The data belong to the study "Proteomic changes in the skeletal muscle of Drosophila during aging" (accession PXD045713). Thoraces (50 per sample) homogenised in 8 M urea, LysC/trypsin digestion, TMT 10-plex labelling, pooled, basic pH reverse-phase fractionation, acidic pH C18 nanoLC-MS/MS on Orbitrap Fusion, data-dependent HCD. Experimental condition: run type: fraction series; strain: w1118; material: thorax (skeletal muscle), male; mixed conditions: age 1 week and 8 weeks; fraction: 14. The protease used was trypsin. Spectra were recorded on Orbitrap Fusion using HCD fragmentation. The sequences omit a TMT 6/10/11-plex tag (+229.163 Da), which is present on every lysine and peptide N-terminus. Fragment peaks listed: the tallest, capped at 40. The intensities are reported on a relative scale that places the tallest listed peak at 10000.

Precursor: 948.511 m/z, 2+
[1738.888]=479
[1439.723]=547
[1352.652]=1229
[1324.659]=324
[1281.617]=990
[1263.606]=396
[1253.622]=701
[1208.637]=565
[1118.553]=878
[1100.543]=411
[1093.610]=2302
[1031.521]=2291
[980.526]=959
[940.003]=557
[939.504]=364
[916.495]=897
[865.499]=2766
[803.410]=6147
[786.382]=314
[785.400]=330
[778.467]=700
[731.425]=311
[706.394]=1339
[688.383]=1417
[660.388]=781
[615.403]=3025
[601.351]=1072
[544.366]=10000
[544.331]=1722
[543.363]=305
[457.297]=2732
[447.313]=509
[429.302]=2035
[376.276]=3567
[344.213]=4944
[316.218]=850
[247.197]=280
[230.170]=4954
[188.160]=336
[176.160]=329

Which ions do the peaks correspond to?
376.276	y1 +K
447.313	y2 +A
544.366	y3 +P
615.403	y4 +A
778.467	y5 +Y
865.499	y6 +S
980.526	y7 +D
1093.610	y8 +I
1208.637	y9 +D
1439.723	y12 +SGS
344.213	b1 +N
457.297	b2 +I
544.331	b3 +S
601.351	b4 +G
688.383	b5 +S
803.410	b6 +D
916.495	b7 +I
1031.521	b8 +D
1118.553	b9 +S
1281.617	b10 +Y
1352.652	b11 +A
785.400	b6-H2O
786.382	b6-NH3
1100.543	b9-H2O
1263.606	b10-H2O
316.218	a1
429.302	a2
660.388	a5
1253.622	a10
1324.659	a11
939.504	prec-H2O²⁺
940.003	prec-NH3²⁺
230.170	tag ion

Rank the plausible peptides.
1. NISGSDIDSYAPAK (prob. 99%)

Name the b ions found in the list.
b1, b2, b3, b4, b5, b6, b7, b8, b9, b10 and b11.

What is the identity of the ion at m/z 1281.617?
What appears at m/z 1281.617 is b10, namely the first 10 residues (NISGSDIDSY), charge 1+.